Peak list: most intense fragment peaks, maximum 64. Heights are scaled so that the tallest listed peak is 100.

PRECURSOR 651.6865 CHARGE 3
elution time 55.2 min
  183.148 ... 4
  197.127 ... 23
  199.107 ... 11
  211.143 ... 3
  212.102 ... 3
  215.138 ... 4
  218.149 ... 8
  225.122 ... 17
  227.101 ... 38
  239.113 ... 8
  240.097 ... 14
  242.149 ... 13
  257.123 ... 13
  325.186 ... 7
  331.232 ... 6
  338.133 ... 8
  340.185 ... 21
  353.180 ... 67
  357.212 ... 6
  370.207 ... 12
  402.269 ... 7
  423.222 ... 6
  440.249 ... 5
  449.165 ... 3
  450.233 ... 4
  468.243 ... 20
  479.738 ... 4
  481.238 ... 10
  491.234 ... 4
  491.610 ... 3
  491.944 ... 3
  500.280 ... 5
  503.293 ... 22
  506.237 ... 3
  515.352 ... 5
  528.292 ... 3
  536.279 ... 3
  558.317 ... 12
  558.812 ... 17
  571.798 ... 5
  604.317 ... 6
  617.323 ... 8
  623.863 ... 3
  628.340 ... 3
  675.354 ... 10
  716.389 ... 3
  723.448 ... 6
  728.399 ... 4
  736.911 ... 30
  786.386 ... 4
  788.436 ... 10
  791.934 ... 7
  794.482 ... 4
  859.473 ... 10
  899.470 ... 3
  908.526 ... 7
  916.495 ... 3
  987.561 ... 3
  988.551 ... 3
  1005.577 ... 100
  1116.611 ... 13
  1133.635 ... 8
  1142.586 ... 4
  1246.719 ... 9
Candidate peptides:
1. [Gln->pyro-Glu]-QLQQPEIQPNAAHLALAK (0.99)
Calculated mass: 1952.0480 Da
Error: -5.3 ppm
Explained intensity: 76%
Bonds covered: 13 of 17
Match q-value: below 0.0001
Neutral mass: 1952.038 Da
Assigned peaks:
  183.148 ... 4 "unknown"
  197.127 ... 23 "a2"
  199.107 ... 11 "int PE-CO"
  211.143 ... 3 "unknown"
  212.102 ... 3 "int PN"
  215.138 ... 4 "unknown"
  218.149 ... 8 "y2"
  225.122 ... 17 "b2"
  227.101 ... 38 "int PE"
  239.113 ... 8 "unknown"
  240.097 ... 14 "unknown"
  242.149 ... 13 "int LQ"
  257.123 ... 13 "int QQ"
  325.186 ... 7 "a3"
  331.232 ... 6 "y3"
  338.133 ... 8 "unknown"
  340.185 ... 21 "int PEI"
  353.180 ... 67 "b3"
  357.212 ... 6 "unknown"
  370.207 ... 12 "int LQQ"
  402.269 ... 7 "y4"
  423.222 ... 6 "unknown"
  440.249 ... 5 "unknown"
  449.165 ... 3 "unknown"
  450.233 ... 4 "unknown"
  468.243 ... 20 "int QPEI"
  479.738 ... 4 "unknown"
  481.238 ... 10 "b4"
  491.234 ... 4 "int PNAAH"
  491.610 ... 3 "unknown"
  491.944 ... 3 "unknown"
  500.280 ... 5 "unknown"
  503.293 ... 22 "y10²⁺"
  506.237 ... 3 "unknown"
  515.352 ... 5 "y5"
  528.292 ... 3 "unknown"
  536.279 ... 3 "unknown"
  558.317 ... 12 "unknown"
  558.812 ... 17 "y11-NH3²⁺"
  571.798 ... 5 "unknown"
  604.317 ... 6 "int PNAAHL"
  617.323 ... 8 "unknown"
  623.863 ... 3 "y12²⁺"
  628.340 ... 3 "unknown"
  675.354 ... 10 "unknown"
  716.389 ... 3 "unknown"
  723.448 ... 6 "y7"
  728.399 ... 4 "y14-NH3²⁺"
  736.911 ... 30 "y14²⁺"
  786.386 ... 4 "unknown"
  788.436 ... 10 "unknown"
  791.934 ... 7 "y15-H2O²⁺"
  794.482 ... 4 "y8"
  859.473 ... 10 "unknown"
  899.470 ... 3 "unknown"
  908.526 ... 7 "y9"
  916.495 ... 3 "unknown"
  987.561 ... 3 "unknown"
  988.551 ... 3 "y10-NH3"
  1005.577 ... 100 "y10"
  1116.611 ... 13 "y11-NH3"
  1133.635 ... 8 "y11"
  1142.586 ... 4 "unknown"
  1246.719 ... 9 "y12"

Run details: Protease: trypsin. Instrument and fragmentation method: Orbitrap Fusion Lumos, HCD.